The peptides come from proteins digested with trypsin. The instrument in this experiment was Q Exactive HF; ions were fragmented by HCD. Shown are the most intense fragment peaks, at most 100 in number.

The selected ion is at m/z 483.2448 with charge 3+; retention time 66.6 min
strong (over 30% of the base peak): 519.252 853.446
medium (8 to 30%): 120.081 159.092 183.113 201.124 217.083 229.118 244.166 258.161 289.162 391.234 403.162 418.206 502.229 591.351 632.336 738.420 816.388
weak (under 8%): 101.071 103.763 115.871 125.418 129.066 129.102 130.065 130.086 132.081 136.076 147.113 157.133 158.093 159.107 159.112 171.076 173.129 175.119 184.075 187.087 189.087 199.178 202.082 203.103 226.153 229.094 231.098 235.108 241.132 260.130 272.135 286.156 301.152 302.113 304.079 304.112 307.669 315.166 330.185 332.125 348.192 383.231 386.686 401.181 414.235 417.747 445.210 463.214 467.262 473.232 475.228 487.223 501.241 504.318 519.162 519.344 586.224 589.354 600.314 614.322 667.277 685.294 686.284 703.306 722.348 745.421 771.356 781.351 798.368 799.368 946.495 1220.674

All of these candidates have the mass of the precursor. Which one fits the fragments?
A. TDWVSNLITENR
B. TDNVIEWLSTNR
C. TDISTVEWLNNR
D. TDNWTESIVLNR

TDWVSNLITENR, listed as A. Matched b and y ions: 13 for A, 3 for B, 3 for C and 3 for D.

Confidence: 0.99
Interpreted peaks:
- 175.119: y1
- 289.162: y2
- 418.206: y3
- 519.252: y4
- 260.130: y4 2+
- 632.336: y5
- 745.421: y6
- 946.495: y8
- 217.083: b2
- 403.162: b3
- 502.229: b4
- 703.306: b6
- 816.388: b7
- 158.093: y1-NH3
- 272.135: y2-NH3
- 401.181: y3-NH3
- 501.241: y4-H2O
- 614.322: y5-H2O
- 307.669: y5-H2O 2+
- 685.294: b6-H2O
- 686.284: b6-NH3
- 799.368: b7-NH3
- 189.087: a2
- 202.082: int(SN)
- 203.103: int(TE-CO)
- 231.098: int(TE)
- 258.161: int(WV-CO)
- 286.156: int(WV)
- 301.152: int(VSN)
- 302.113: int(DW)
- 315.166: int(SNL)
- 414.235: int(VSNL)
- 159.092: W immonium
Probable second peptide in the scan: IDFSIFPK (2+), giving y1 147.113, b2 229.118, y2 244.166, y3 391.234, y4 504.318, y5 591.351, y6 738.420, y7 853.446